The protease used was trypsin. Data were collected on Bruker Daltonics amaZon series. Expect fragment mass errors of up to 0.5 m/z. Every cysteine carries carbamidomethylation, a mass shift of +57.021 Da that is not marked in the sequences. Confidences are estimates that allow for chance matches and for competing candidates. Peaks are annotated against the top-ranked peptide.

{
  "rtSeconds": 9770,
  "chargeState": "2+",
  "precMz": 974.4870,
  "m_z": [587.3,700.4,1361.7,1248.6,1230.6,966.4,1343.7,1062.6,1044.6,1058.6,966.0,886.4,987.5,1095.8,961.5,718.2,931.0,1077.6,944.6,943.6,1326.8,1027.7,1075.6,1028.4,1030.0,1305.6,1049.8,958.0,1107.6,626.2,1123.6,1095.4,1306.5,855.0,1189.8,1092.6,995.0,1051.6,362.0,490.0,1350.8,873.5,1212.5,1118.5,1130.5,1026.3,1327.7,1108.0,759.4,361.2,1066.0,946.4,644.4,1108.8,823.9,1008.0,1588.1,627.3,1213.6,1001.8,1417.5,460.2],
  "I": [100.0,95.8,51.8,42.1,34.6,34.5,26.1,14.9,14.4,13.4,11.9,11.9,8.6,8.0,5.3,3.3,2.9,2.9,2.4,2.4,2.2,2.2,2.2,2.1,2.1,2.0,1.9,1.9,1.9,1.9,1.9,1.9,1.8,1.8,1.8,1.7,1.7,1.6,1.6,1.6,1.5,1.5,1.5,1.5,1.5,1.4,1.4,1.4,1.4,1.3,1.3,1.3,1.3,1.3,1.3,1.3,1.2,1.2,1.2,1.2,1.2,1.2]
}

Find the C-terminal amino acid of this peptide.
The residue is arginine (R).

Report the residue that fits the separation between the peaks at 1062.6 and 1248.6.
The peaks are 186.0 apart, matching tryptophan (W) with residue mass 186.1.

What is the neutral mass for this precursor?
1946.959 Da, from (m/z − 1.00728) × 2.

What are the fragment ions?
361.2: y3, 587.3: y5, 700.4: y6, 886.4: y7, 943.6: b9-H2O, 944.6: b9-NH3, 961.5: b9, 966.4: precursor-NH3(2+), 987.5: y8, 1044.6: b10-H2O, 1058.6: y9, 1062.6: b10, 1230.6: b11-H2O, 1248.6: b11, 1343.7: b12-H2O, 1361.7: b12

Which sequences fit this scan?
TTNTLIDMATWLPEEGR (near certain, 99%)